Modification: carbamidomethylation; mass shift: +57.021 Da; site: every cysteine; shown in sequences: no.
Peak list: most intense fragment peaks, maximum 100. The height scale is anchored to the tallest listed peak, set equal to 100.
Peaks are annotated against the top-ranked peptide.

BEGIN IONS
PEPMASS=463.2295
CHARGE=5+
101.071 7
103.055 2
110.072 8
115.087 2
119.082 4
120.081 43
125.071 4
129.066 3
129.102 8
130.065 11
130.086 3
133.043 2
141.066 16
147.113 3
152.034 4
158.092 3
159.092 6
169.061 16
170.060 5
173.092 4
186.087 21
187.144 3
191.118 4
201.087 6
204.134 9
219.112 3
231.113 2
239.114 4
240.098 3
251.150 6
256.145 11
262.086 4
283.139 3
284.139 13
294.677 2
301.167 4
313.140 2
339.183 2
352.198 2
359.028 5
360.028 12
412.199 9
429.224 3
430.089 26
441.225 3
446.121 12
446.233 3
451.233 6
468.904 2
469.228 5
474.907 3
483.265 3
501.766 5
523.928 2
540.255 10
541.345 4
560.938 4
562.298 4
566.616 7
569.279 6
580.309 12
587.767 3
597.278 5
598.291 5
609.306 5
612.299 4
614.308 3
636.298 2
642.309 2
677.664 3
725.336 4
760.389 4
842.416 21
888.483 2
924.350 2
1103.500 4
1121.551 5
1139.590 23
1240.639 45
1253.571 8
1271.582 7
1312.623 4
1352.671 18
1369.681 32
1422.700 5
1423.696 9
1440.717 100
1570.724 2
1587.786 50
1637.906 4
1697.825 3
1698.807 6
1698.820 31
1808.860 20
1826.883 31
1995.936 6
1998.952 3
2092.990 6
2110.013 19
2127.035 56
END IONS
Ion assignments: 147.113 (y(1)), 204.134 (y(2)), 294.677 (y(5)²⁺), 760.389 (y(7)), 888.483 (y(8)), 501.766 (y(9)²⁺), 1139.590 (y(10)), 1240.639 (y(11)), 1369.681 (y(12)), 1440.717 (y(13)), 1587.786 (y(14)), 2127.035 (y(18)), 186.087 (b(2)), 283.139 (b(3)), 597.278 (b(5)), 725.336 (b(6)), 129.102 (y(1)-H2O), 130.086 (y(1)-NH3), 1422.700 (y(13)-H2O), 1423.696 (y(13)-NH3), 1697.825 (y(15)-H2O), 1698.820 (y(15)-NH3), 1826.883 (y(16)-NH3), 2110.013 (y(18)-NH3), 169.061 (b(2)-NH3), 158.092 (a(2)), 569.279 (a(5)), 173.092 (internal AE-CO), 191.118 (internal FA-CO), 201.087 (internal AE), 219.112 (internal FA), 239.114 (internal TH), 256.145 (internal PW-CO), 284.139 (internal PW), 412.199 (internal PWQ), 540.255 (internal PWQQ), 101.071 (imm Q), 110.072 (imm H), 120.081 (imm F), 159.092 (imm W)
Peptide matches:
#1 ANPWQQFAETHNKGDRVEGK (prob. 99%)
Modified residues: none
Monoisotopic mass: 2311.1094 Da
Error: +0.7 ppm
Share of listed intensity explained: 65%
Cleavages seen: 14 of 19
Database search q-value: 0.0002
Protein match: Small ribosomal subunit protein bS1 (rpsA, P0AG69)
Protein positions: 351-370
Order taken from the database: A1-N2, W4-Q5, G14-D15, R16-E18

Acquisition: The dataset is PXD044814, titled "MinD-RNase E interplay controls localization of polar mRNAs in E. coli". Sample species: Escherichia coli. Experimental condition: strain: chi1488 (minicell-producing); material: minicells (cell poles); extract: anti-GFP pull-down of MS2-GFP-bound RNA, on-bead tryptic digest. Protease for the digest: trypsin. Instrument used: Q Exactive Plus. Fragments with a clear isotope pattern were recalculated as singly charged ions.